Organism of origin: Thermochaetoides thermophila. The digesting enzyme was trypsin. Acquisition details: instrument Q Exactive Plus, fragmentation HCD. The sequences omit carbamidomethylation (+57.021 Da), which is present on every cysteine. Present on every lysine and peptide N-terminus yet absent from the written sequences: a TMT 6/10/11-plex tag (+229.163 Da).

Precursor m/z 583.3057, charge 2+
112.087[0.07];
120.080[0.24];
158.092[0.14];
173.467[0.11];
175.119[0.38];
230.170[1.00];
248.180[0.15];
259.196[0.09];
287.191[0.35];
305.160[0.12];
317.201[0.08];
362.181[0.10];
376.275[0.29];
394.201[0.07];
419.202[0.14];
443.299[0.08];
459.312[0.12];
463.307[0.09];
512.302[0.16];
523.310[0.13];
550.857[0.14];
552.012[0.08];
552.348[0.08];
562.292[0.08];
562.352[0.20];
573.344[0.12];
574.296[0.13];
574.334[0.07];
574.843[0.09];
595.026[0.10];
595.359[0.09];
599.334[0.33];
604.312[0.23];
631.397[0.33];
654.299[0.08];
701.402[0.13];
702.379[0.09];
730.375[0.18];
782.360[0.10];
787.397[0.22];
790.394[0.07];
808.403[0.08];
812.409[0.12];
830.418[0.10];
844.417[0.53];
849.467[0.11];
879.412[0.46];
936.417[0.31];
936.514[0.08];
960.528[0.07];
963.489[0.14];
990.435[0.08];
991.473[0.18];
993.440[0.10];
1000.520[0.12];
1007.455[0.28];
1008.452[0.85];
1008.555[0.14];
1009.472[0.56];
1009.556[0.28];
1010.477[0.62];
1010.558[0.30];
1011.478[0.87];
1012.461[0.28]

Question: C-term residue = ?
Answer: Arginine (R).

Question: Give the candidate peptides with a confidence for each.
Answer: GPGASMGGFR
ID confidence: probable, 90%
Competing matches: none

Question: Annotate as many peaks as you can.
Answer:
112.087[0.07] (immonium R-NH3);
120.080[0.24] (immonium F);
158.092[0.14] (y1-NH3);
173.467[0.11] (?);
175.119[0.38] (y1);
230.170[1.00] (cleaved tag);
248.180[0.15] (?);
259.196[0.09] (a1);
287.191[0.35] (b1);
305.160[0.12] (y2-NH3);
317.201[0.08] (?);
362.181[0.10] (y3-NH3);
376.275[0.29] (?);
394.201[0.07] (?);
419.202[0.14] (y4-NH3);
443.299[0.08] (?);
459.312[0.12] (?);
463.307[0.09] (?);
512.302[0.16] (b4);
523.310[0.13] (?);
550.857[0.14] (?);
552.012[0.08] (?);
552.348[0.08] (?);
562.292[0.08] (?);
562.352[0.20] (?);
573.344[0.12] (?);
574.296[0.13] (prec-H2O²⁺);
574.334[0.07] (?);
574.843[0.09] (?);
595.026[0.10] (?);
595.359[0.09] (?);
599.334[0.33] (b5);
604.312[0.23] (?);
631.397[0.33] (?);
654.299[0.08] (y6);
701.402[0.13] (?);
702.379[0.09] (a6);
730.375[0.18] (b6);
782.360[0.10] (y8);
787.397[0.22] (b7);
790.394[0.07] (?);
808.403[0.08] (?);
812.409[0.12] (?);
830.418[0.10] (?);
844.417[0.53] (b8);
849.467[0.11] (?);
879.412[0.46] (y9);
936.417[0.31] (?);
936.514[0.08] (?);
960.528[0.07] (?);
963.489[0.14] (?);
990.435[0.08] (?);
991.473[0.18] (?);
993.440[0.10] (?);
1000.520[0.12] (?);
1007.455[0.28] (?);
1008.452[0.85] (?);
1008.555[0.14] (?);
1009.472[0.56] (?);
1009.556[0.28] (?);
1010.477[0.62] (?);
1010.558[0.30] (?);
1011.478[0.87] (?);
1012.461[0.28] (?)

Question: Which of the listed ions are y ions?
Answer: y1, y6, y8 and y9.

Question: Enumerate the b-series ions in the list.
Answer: b1, b4, b5, b6, b7 and b8.